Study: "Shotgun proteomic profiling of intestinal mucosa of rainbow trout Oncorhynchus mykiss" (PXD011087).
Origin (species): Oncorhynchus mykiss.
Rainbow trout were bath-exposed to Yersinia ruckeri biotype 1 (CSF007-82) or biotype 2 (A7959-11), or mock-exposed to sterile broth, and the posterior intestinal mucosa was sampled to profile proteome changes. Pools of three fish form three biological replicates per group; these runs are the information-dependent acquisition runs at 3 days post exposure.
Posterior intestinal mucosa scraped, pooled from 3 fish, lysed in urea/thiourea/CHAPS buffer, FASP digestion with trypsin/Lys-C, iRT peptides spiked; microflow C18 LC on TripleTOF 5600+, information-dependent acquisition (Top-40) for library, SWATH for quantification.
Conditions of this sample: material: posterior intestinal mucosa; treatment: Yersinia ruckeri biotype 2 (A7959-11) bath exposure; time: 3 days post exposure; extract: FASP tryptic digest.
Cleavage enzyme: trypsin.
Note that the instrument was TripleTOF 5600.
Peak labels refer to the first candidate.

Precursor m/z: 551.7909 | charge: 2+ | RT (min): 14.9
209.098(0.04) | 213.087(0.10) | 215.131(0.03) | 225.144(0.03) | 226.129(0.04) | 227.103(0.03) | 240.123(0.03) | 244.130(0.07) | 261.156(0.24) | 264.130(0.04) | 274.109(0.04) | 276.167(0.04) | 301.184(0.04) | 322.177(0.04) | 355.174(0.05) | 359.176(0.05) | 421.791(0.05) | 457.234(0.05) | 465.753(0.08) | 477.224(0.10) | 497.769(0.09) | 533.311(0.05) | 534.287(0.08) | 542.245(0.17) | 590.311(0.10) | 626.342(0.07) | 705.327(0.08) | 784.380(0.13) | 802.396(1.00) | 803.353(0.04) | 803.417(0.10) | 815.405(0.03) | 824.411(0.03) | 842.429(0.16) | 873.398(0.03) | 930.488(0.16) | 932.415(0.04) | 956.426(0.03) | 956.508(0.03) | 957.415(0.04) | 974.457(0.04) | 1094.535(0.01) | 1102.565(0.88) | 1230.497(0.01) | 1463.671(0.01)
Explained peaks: internal PD = 213.087 | y2-NH3 = 244.130 | y2 = 261.156 | b3 = 301.184 | y8-NH3 2+ = 457.234 | y8 2+ = 465.753 | y4 = 477.224 | internal PDITD = 542.245 | y5 = 590.311 | b6 = 626.342 | y7-H2O = 784.380 | y7 = 802.396 | b8-H2O = 824.411 | b8 = 842.429 | y8 = 930.488 | parent = 1102.565
Best hit: TAKPDITDNK, almost certain
Modifications: none
Chemical formula: C46H79N13O18
Theoretical neutral mass: 1101.5666 Da
Share of listed intensity explained: 74%
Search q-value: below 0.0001
Precursor neutral mass: 1101.567 Da
Stretches of unproven order: T1-A2, P4-D5, T7-D8, N9-K10